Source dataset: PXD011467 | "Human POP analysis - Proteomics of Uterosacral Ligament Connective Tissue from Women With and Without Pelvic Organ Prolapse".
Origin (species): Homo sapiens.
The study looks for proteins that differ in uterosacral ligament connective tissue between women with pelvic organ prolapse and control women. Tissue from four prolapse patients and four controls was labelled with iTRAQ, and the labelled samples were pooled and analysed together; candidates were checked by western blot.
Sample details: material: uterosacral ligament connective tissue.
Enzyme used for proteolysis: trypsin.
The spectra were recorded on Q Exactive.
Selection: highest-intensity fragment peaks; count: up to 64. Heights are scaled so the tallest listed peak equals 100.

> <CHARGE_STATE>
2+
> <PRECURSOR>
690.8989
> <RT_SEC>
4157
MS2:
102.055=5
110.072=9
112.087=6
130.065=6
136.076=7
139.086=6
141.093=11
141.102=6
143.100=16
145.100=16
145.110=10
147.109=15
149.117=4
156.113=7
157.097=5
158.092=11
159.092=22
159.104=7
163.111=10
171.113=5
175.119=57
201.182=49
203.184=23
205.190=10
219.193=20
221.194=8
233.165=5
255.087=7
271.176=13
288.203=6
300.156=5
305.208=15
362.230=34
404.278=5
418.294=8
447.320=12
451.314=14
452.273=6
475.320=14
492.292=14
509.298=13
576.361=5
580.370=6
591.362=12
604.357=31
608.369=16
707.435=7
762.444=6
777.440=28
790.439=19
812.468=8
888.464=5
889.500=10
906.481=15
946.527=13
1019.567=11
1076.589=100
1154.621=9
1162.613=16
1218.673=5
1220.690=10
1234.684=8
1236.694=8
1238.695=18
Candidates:
1. [iTRAQ8plex]-GLEWVGFIR (confidence 99%)
Modifications: an iTRAQ 8-plex tag on the N-terminus
Calculated monoisotopic mass: 1379.7868 Da
Mass error: -2.6 ppm
Explained intensity: 39%
From protein: Immunoglobulin heavy variable 3-49 (IGHV3-49, A0A0A0MS15)
Position in protein: 63-71
Species: Homo sapiens
Neutral mass: 1379.783 Da
Stretches of unproven order: none
Peaks accounted for: 102.06 immonium E, 112.09 immonium R-NH3, 158.09 y1-NH3, 159.09 immonium W, 175.12 y1, 271.18 y2-NH3, 288.20 y2, 362.23 b1, 447.32 a2, 475.32 b2, 492.29 y4, 576.36 a3, 591.36 y5, 604.36 b3, 762.44 a4, 777.44 y6, 790.44 b4, 888.46 y7-H2O, 889.50 b5, 906.48 y7, 946.53 b6, 1019.57 y8